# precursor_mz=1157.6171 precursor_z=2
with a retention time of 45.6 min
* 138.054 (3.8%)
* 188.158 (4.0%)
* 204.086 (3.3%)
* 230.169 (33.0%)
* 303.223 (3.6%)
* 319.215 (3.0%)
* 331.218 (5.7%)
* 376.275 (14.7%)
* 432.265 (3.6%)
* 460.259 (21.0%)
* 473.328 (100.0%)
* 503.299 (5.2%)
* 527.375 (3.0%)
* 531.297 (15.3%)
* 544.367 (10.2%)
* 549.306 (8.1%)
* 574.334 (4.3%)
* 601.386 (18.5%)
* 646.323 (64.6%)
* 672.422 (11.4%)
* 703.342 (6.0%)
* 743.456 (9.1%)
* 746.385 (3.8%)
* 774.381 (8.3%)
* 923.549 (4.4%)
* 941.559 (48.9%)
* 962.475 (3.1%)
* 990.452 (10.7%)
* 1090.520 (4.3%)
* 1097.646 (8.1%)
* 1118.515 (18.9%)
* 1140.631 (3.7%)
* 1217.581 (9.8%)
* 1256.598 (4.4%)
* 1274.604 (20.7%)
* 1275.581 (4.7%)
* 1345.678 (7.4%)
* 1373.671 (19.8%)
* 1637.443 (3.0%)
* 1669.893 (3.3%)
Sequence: [+229.1629]-TEAN[+0.9840]GASEQVGVPTAAGAPK[+229.1629]
Assignment confidence: 0.99
Molecular formula: C93[13C]8H166N24[15N]2O35; Precursor error: -0.9 ppm; Explained intensity: 91%; Bonds covered: 17 of 19; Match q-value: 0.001; Species: Mus musculus; Neutral mass: 2313.220 Da; Stretches of unproven order: S7-E8, P13-T14
Explained peaks: 376.275 y(1), 473.328 y(2), 544.367 y(3), 601.386 y(4), 672.422 y(5), 743.456 y(6), 941.559 y(8), 1097.646 y(10), 331.218 b(1), 460.259 b(2), 531.297 b(3), 646.323 b(4), 703.342 b(5), 774.381 b(6), 990.452 b(8), 1118.515 b(9), 1217.581 b(10), 1274.604 b(11), 1373.671 b(12), 923.549 y(8)-H2O, 1256.598 b(11)-H2O, 303.223 a(1), 432.265 a(2), 503.299 a(3), 746.385 a(6), 1090.520 a(9), 1345.678 a(12), 230.169 intact tag

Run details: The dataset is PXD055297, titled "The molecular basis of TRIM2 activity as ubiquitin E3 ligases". Species in the dataset: Homo sapiens and Mus musculus. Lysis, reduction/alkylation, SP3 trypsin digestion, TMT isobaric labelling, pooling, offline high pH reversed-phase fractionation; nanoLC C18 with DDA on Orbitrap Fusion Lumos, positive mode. Conditions of this sample: method: TMT isobaric labelling, high pH reversed-phase fractionation, nanoLC-MS/MS DDA; fraction: fraction 7. The peptides result from digestion with trypsin. Fragmentation method: HCD.